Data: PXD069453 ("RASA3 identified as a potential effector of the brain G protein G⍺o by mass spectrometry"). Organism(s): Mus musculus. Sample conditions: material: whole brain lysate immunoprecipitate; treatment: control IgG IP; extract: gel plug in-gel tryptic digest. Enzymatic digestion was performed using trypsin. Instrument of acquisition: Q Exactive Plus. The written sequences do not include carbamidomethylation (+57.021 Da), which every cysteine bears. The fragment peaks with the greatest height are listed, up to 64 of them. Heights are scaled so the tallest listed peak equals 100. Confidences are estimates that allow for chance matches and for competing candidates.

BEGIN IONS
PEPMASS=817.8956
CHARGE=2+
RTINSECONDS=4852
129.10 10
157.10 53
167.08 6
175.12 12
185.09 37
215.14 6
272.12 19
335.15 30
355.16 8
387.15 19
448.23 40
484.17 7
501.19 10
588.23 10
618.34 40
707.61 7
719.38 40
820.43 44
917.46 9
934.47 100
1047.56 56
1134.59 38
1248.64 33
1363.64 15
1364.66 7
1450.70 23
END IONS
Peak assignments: y1 +R 175.12, y2 +C 335.15, y3 +I 448.23, y5 +GI 618.34, y6 +T 719.38, y7 +T 820.43, y8 +N 934.47, y9 +L 1047.56, y10 +S 1134.59, y11 +N 1248.64, y12 +D 1363.64, y13 +S 1450.70, b2 +SP 185.09, b3 +S 272.12, b4 +D 387.15, b5 +N 501.19, b6 +S 588.23, y8-17 917.46, b2-18 167.08, b5-17 484.17, a2 157.10
Best candidate: SPSDNSLNTTGIICR (99%)
Mods: only the fixed ones
Share of listed intensity explained: 94%
Source protein: Trafficking protein particle complex subunit 10 (Trappc10, Q3TLI0)
Residues: 682-696
Protein's organism: Mus musculus
Order taken from the database: S1-P2, G11-I12